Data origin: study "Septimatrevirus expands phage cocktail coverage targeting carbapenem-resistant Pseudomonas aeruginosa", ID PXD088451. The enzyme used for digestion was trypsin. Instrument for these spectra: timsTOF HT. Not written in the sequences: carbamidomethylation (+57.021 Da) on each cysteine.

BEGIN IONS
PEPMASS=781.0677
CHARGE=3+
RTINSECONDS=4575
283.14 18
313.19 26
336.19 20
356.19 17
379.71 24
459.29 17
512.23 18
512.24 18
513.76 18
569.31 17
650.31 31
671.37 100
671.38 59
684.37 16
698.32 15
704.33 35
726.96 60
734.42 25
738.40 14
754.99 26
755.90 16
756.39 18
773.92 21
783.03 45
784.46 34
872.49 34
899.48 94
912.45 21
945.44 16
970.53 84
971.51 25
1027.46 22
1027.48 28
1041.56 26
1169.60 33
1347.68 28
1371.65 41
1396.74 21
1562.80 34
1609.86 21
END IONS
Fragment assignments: y7 (671.37); y9 (899.48); y10 (970.53); b14 (1371.65); y8 (784.46); b10-NH3 (1027.48); int. NVV (313.19); y11 (1041.56); y17 (1609.86); y15 (1396.74); y7++ (336.19); int. VAGQ (356.19); y5 (459.29); y16++ (755.90); b9 (945.44)
Proposed sequence: GWSTSNVVNVAGQAADLPDAAVAK (prob. 90%)
Chemical formula: C101H161N29O35
Calculated mass: 2340.1710 Da
Mass error: +4.4 ppm
Intensity explained: 45%
Bond coverage: 9 of 23
Termini: one end was not made by the enzyme
Residues the ladder does not order: G1-V7, V10-Q13, P18-D19, A20-K24